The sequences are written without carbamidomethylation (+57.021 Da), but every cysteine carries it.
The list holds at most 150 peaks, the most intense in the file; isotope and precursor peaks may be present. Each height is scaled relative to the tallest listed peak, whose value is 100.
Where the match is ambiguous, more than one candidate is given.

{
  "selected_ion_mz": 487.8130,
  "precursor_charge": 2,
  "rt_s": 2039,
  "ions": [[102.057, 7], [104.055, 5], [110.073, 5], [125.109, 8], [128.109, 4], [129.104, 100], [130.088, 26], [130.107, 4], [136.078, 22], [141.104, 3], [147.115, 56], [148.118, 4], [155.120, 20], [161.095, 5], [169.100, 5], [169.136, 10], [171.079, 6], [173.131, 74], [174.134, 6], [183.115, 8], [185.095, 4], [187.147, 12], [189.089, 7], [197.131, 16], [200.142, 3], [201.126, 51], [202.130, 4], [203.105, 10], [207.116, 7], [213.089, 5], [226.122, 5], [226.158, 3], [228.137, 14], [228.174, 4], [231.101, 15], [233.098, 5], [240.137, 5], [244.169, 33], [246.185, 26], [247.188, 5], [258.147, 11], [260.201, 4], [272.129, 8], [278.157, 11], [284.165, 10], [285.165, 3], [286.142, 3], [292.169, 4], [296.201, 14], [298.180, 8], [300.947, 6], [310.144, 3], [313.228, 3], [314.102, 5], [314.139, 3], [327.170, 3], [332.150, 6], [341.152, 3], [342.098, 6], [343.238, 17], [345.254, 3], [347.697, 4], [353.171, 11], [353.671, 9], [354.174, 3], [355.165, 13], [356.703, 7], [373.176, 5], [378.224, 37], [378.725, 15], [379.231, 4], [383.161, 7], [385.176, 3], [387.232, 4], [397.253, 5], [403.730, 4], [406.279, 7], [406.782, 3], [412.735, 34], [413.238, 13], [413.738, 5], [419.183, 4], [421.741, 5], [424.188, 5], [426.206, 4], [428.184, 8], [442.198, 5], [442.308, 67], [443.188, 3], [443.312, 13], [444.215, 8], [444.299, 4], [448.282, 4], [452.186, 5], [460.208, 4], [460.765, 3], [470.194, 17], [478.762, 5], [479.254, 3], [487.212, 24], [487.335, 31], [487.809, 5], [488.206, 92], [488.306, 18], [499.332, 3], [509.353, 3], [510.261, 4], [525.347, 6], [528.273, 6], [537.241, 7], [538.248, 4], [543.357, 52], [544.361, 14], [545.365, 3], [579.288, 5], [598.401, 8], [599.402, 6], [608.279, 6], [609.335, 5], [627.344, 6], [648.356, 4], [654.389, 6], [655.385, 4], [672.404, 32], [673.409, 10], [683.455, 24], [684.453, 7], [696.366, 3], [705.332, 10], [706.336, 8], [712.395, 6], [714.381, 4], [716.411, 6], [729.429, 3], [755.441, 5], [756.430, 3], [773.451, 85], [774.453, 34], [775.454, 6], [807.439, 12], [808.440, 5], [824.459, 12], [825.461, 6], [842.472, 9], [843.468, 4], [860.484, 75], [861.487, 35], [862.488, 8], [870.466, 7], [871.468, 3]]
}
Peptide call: YKGAVLPVK
Assignment confidence: fairly confident, 90%
Next best: none
Modified residues: none; Calculated mass: 973.5961 Da; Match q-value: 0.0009; Order taken from the database: G3-L6
Ion assignments: y1 = 147.12, y2 = 246.19, y3 = 343.24, y7 = 683.46, y8^2+ = 406.28, b2 = 292.17, y1-H2O = 129.10, y1-NH3 = 130.09, y2-H2O = 228.17, prec^2+ = 487.81, immonium Y = 136.08, y1-H2O M+1 = 130.11, y1 M+1 = 148.12, y2 M+1 = 247.19, y8^2+ M+1 = 406.78, y7 M+1 = 684.45
Likely co-fragmented peptide: LSTETPVVK, charge 2, m/z 487.29; its peaks: b2 = 201.13, y3 = 345.25, y4 = 442.31, y5 = 543.36, y6 = 672.40, y7 = 773.45, y8 = 860.48

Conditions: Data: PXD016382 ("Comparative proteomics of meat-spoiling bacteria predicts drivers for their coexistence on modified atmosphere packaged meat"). Sample details: material: bacterial cells; medium: meat simulation medium; time: exponential growth phase. Proteins were digested with trypsin. The measurements used Q Exactive HF-X as the mass spectrometer and HCD for fragmentation.